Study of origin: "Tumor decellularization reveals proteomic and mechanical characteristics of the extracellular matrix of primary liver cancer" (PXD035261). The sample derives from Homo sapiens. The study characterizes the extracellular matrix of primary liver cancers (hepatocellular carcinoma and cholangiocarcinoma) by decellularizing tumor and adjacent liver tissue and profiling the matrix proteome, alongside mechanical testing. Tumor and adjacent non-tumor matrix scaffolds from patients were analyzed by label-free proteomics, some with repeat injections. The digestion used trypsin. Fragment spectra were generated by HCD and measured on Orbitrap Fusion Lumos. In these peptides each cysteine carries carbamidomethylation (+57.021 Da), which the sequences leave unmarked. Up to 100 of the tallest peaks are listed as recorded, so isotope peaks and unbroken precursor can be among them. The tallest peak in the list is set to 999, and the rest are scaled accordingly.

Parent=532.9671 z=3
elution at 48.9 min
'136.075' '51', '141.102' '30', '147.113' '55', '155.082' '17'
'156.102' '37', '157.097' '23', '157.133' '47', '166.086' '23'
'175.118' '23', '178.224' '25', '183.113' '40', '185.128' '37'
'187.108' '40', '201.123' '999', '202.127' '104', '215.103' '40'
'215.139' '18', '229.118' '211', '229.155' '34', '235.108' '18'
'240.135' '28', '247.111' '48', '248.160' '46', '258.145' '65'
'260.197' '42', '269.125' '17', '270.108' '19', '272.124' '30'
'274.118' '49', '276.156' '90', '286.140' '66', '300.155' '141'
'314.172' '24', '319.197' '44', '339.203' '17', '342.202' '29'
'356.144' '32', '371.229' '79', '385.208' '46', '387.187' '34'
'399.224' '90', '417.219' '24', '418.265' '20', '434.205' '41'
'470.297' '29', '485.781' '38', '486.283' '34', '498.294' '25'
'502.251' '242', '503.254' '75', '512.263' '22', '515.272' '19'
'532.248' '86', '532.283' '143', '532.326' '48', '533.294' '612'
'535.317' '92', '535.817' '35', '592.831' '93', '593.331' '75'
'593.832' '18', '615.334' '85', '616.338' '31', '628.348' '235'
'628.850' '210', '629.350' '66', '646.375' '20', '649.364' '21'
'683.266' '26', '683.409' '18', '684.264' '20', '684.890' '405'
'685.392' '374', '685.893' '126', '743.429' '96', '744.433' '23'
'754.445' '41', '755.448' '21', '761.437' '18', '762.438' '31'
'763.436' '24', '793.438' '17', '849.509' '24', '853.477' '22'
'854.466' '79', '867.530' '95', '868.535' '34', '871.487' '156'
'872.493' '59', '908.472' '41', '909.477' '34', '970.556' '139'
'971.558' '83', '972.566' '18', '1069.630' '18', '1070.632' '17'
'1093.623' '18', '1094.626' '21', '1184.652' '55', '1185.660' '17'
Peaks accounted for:
y1 +K: 147.113
y2 +E: 276.156
y4 +PE: 502.251
y5 +L: 615.334
y6 +K: 743.429
y7 +Q: 871.487
y8 +V: 970.556
y8 2+: 485.781
y9 +V: 1069.630
y9 2+: 535.317
y10 +D: 1184.652
y10 2+: 592.831
y11 2+ +A: 628.348
y12 2+ +L: 684.890
b2 +DI: 229.118
b3 +L: 342.202
b8: 854.466
y2-H2O: 258.145
y3-H2O: 387.187
y7-H2O: 853.477
a2: 201.123
internal-LA-CO: 157.133
internal-LA: 185.128
internal-DV-CO: 187.108
internal-DV: 215.103
internal-ADV: 286.140
internal-LAD: 300.155
internal-DVV: 314.172
internal-PEE: 356.144
internal-ADVV: 385.208
internal-LADV: 399.224
a2 isotope: 202.127
y8 2+ isotope: 486.283
y4 isotope: 503.254
y9 2+ isotope: 535.817
y10 2+ isotope: 593.331
y10 2+ 2nd isotope: 593.832
y5 isotope: 616.338
y11 2+ isotope: 628.850
y11 2+ 2nd isotope: 629.350
y12 2+ isotope: 685.392
y12 2+ 2nd isotope: 685.893
y6 isotope: 744.433
y7 isotope: 872.493
y8 isotope: 971.558
y8 2nd isotope: 972.566
y9 isotope: 1070.632
y10 isotope: 1185.660
Assignment: DILADVVQKLPEEK 0.99
PTMs: none; Formula: C71H121N17O24; Calculated monoisotopic mass: 1595.8770 Da; Intensity explained: 69%; Bonds covered: 11 of 13; Organism: Homo sapiens; Measured neutral mass: 1595.879 Da; Residues the ladder does not order: D1-I2, P11-E12